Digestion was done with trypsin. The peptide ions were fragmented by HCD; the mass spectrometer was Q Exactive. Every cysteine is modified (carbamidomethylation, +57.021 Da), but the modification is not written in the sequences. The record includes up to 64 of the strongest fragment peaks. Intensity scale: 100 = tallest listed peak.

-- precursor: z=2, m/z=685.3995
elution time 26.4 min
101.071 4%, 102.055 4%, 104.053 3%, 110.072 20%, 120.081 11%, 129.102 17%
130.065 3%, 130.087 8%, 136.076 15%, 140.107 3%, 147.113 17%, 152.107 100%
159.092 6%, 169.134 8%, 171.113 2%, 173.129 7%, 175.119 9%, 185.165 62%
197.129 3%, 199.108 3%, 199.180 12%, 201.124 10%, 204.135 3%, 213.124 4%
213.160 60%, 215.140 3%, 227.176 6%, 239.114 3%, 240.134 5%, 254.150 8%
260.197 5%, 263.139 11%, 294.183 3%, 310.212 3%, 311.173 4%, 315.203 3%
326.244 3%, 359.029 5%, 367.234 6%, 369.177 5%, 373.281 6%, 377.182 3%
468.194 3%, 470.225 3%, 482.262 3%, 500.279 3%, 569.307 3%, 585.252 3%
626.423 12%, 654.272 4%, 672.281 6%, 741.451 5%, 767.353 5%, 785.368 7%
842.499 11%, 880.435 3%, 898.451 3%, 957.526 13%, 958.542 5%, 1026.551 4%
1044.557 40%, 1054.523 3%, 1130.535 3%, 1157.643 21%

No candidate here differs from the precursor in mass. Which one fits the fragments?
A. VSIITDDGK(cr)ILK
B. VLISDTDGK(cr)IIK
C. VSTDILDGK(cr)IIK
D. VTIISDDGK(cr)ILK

B, namely VLISDTDGK(cr)IIK.

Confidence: 0.90
Peak assignments:
mz,ion
129.102,y(1)-H2O
130.087,y(1)-NH3
147.113,y(1)
173.129,IS-CO internal
185.165,a(2)
199.180,LI-CO internal
201.124,IS internal
213.160,b(2)
227.176,LI internal
254.150,GK(cr) internal
260.197,y(2)
310.212,K(cr)I internal
326.244,b(3)
367.234,GK(cr)I internal
369.177,DGK(cr) internal
373.281,y(3)
470.225,TDGK(cr) internal
482.262,DGK(cr)I internal
626.423,y(5)
741.451,y(6)
842.499,y(7)
957.526,y(8)
1026.551,y(9)-H2O
1044.557,y(9)
1157.643,y(10)